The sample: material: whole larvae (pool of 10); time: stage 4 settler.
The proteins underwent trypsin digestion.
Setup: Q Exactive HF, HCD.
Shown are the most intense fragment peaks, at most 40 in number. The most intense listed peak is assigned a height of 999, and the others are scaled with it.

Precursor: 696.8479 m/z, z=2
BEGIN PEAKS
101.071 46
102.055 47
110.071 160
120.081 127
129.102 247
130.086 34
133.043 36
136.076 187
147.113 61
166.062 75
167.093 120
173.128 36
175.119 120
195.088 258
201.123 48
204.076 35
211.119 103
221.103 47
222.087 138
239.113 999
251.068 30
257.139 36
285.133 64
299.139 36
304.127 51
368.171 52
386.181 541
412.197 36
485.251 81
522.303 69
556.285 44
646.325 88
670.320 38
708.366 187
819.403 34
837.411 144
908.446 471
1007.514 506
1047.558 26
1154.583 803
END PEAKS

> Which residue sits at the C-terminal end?
R, that is, arginine.

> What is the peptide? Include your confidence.
THFVAEGEVTFR
Estimated probability: 99%

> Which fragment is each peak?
{"175.119": "y1", "522.303": "y4", "708.366": "y6", "837.411": "y7", "908.446": "y8", "1007.514": "y9", "1154.583": "y10", "646.325": "y11(2+)", "239.113": "b2", "386.181": "b3", "485.251": "b4", "556.285": "b5", "819.403": "y7-H2O", "221.103": "b2-H2O", "368.171": "b3-H2O", "211.119": "a2", "173.128": "internal VT-CO", "201.123": "internal VT", "257.139": "internal HF-CO", "285.133": "internal HF", "102.055": "E immonium", "110.071": "H immonium", "120.081": "F immonium"}

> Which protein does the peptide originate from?
Histidine kinase/HSP90-like ATPase domain-containing protein (pdam_00012456, A0A3M6TBK7, Pocillopora damicornis), residues 417 to 428 (shared; other genes: 1).